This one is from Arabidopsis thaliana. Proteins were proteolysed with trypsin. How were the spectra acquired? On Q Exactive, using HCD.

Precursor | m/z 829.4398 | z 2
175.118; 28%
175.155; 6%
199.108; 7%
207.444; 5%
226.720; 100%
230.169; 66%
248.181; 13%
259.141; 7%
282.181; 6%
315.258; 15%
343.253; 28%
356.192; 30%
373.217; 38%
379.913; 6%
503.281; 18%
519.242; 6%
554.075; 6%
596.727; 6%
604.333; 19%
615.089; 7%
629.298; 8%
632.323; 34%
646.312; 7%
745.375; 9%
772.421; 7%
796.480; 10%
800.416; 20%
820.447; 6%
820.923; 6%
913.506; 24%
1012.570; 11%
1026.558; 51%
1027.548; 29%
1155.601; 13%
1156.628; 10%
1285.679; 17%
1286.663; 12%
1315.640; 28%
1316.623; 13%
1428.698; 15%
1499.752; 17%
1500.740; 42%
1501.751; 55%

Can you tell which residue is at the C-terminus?
R, arginine.

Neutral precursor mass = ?
A neutral mass of 1656.865 Da follows from (m/z − 1.00728) × 2.

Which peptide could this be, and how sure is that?
[TMT6plex]-LC[Carbamidomethyl]EPALVSGEPTR (high)

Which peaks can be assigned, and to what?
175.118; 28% y1
175.155; 6% unknown
199.108; 7% internal PT
207.444; 5% unknown
226.720; 100% unknown
230.169; 66% whole tag
248.181; 13% unknown
259.141; 7% y2-NH3
282.181; 6% internal PAL
315.258; 15% a1
343.253; 28% b1
356.192; 30% y3-NH3
373.217; 38% y3
379.913; 6% unknown
503.281; 18% b2
519.242; 6% unknown
554.075; 6% unknown
596.727; 6% unknown
604.333; 19% a3
615.089; 7% unknown
629.298; 8% y6-NH3
632.323; 34% b3
646.312; 7% y6
745.375; 9% y7
772.421; 7% a5
796.480; 10% unknown
800.416; 20% b5
820.447; 6% p-H2O^2
820.923; 6% p-NH3^2
913.506; 24% b6
1012.570; 11% b7
1026.558; 51% y10
1027.548; 29% y10+i
1155.601; 13% y11
1156.628; 10% b9
1285.679; 17% b10
1286.663; 12% b10+i
1315.640; 28% y12
1316.623; 13% y12+i
1428.698; 15% unknown
1499.752; 17% unknown
1500.740; 42% unknown
1501.751; 55% unknown

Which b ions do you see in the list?
b1, b2, b3, b5, b6, b7, b9 and b10.

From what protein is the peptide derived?
Beta-galactosidase 1 (BGAL1, Q9SCW1), residues 348 to 360 (other genes whose proteins hold it: 4).

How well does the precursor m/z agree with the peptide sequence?
The deviation from the calculated m/z of 829.4427 is -3.5 ppm.